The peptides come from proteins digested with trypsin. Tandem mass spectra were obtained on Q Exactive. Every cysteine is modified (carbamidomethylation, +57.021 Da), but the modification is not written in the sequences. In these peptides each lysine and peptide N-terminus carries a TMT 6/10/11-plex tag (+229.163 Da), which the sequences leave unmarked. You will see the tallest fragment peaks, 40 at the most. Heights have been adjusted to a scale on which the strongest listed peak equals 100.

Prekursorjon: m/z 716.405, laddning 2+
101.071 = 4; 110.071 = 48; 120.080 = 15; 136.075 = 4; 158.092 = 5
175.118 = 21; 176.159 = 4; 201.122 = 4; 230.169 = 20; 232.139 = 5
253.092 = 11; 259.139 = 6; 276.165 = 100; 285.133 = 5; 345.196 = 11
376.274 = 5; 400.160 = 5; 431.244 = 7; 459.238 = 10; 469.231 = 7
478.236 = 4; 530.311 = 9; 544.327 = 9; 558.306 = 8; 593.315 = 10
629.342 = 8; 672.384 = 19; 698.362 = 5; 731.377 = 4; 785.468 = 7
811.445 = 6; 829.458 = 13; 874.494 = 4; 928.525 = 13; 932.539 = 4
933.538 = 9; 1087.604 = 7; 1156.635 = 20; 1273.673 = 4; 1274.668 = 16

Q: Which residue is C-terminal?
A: Arginine, written R.

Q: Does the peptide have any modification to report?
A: Negative.

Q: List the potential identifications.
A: DNVASLVLDTR
Estimated confidence: 99%

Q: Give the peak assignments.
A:
y2: 276.165
y1: 175.118
tag ion: 230.169
b9: 1156.635
b6: 829.458
b7: 928.525
b1: 345.196
b2: 459.238
a3: 530.311
b3: 558.306
b4: 629.342
y10: 1087.604
a2: 431.244
y2-NH3: 259.139
b6-H2O: 811.445
y1-NH3: 158.092
b5-H2O: 698.362
y8: 874.494
internal-SL: 201.122

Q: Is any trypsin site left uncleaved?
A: It has none.

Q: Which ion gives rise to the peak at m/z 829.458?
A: Peak at m/z 829.458, assigned b6: the first 6 residues (DNVASL), charge 1+.

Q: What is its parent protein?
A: Leukotriene A(4) hydrolase (NEMVEDRAFT_v1g247046, A7SS27), residues 44 to 54.

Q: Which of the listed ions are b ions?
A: b1, b2, b3, b4, b6, b7 and b9.